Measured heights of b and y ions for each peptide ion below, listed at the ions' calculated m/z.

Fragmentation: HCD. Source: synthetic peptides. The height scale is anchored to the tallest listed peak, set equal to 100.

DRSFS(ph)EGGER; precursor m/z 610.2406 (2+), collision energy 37
[175.119, 100.0] = y1
[272.135, 25.0] = b2
[359.167, 17.0] = b3
[361.183, 11.0] = y3
[418.204, 71.0] = y4
[506.236, 17.0] = b4
[547.247, 31.0] = y5

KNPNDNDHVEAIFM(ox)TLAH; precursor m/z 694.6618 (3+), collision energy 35
[156.077, 100.0] = y1
[227.114, 31.0] = y2
[243.145, 12.0] = b2
[340.198, 8.0] = y3
[441.246, 8.0] = y4
[468.202, 19.0] = b8^2
[517.736, 4.0] = b9^2
[569.268, 3.0] = b5
[582.257, 13.0] = b10^2
[588.281, 4.0] = y5
[617.776, 25.0] = b11^2
[642.824, 1.0] = y11^2
[674.318, 6.0] = b12^2
[735.349, 8.0] = y6
[747.852, 5.0] = b13^2
[798.338, 13.0] = b7
[821.370, 2.0] = b14^2
[848.433, 3.0] = y7
[871.894, 5.0] = y15^2
[919.471, 5.0] = y8
[920.420, 10.0] = y16^2
[935.397, 5.0] = b8
[1048.513, 6.0] = y9
[1147.582, 3.0] = y10

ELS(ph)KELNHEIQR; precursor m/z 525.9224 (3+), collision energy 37
[175.119, 29.0] = y1
[243.134, 3.0] = b2
[303.178, 20.0] = y2
[341.685, 39.0] = y5^2
[398.707, 11.0] = y6^2
[416.262, 86.0] = y3
[455.249, 9.0] = y7^2
[519.770, 16.0] = y8^2
[545.304, 100.0] = y4
[583.817, 5.0] = y9^2
[682.363, 32.0] = y5
[796.406, 18.0] = y6
[909.490, 12.0] = y7
[1038.533, 6.0] = y8

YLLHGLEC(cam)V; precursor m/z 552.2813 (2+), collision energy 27
[118.086, 25.0] = y1
[277.155, 15.0] = b2
[278.117, 60.0] = y2
[390.239, 2.0] = b3
[407.159, 5.0] = y3
[413.727, 11.0] = b7^2
[493.742, 24.0] = b8^2
[527.298, 10.0] = b4
[577.265, 2.0] = y5
[584.319, 8.0] = b5
[697.403, 27.0] = b6
[714.324, 5.0] = y6
[826.446, 100.0] = b7
[940.492, 5.0] = y8
[986.476, 47.0] = b8